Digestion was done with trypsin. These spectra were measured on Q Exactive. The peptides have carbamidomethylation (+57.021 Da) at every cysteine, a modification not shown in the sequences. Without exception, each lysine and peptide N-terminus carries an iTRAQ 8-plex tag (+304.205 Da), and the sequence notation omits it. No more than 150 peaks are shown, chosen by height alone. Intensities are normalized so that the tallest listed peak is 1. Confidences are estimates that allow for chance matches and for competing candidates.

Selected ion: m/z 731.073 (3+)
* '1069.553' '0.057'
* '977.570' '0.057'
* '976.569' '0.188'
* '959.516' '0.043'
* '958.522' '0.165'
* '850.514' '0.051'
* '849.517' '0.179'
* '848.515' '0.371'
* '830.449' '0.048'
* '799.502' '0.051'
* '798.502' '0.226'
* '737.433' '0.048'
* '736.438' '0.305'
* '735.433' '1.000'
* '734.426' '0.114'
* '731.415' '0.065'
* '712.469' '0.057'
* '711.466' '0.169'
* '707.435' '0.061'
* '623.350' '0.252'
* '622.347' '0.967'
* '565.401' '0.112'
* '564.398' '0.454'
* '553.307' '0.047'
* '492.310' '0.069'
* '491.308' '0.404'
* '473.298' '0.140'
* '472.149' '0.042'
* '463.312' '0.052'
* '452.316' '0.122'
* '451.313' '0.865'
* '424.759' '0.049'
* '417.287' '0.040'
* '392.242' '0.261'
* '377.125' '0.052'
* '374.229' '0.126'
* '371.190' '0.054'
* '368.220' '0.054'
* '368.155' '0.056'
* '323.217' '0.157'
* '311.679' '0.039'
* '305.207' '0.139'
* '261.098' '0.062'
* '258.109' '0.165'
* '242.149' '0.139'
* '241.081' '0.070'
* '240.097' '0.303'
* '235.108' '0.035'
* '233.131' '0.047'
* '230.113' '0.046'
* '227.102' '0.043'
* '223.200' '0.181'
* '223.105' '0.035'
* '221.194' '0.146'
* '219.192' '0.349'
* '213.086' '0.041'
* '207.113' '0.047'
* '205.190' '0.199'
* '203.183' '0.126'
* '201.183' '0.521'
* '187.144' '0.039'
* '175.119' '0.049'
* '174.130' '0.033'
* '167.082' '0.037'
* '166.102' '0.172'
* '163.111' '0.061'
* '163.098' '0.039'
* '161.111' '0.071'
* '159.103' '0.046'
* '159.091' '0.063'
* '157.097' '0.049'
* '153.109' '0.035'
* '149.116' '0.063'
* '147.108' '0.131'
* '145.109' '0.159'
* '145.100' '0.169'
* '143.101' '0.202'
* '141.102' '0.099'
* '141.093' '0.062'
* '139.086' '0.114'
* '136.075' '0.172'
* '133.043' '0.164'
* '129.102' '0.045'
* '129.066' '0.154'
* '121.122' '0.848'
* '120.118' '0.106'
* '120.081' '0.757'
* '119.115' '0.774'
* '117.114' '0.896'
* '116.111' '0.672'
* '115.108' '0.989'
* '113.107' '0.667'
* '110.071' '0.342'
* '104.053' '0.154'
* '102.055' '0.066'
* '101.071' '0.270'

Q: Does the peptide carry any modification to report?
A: No, none.

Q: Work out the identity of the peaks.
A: 101.071 immonium Q, 102.055 immonium E, 104.053 immonium M, 113.107 tag reporter, 115.108 tag reporter, 116.111 tag reporter, 117.114 tag reporter, 119.115 tag reporter, 120.118 tag reporter, 121.122 tag reporter, 133.043 immonium C(cam), 230.113 internal QE-28, 240.097 internal QE-18, 242.149 internal LQ, 258.109 internal QE, 371.190 internal LQE, 392.242 b1, 451.313 y1, 452.316 y1 iso1, 463.312 a2, 473.298 b2-18, 491.308 b2, 492.310 b2 iso1, 564.398 y2, 565.401 y2 iso1, 622.347 b3, 623.350 b3 iso1, 707.435 a4, 711.466 y3, 712.469 y3 iso1, 735.433 b4, 736.438 b4 iso1, 798.502 y4, 799.502 y4 iso1, 848.515 b5, 849.517 b5 iso1, 850.514 b5 iso2, 958.522 y5, 976.569 b6, 977.570 b6 iso1, 1069.553 y6-17

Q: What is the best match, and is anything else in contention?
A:
#1 SVMLLQEQCSFLK - 0.99

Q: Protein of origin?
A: LSS (W5S119), residues 217 to 229.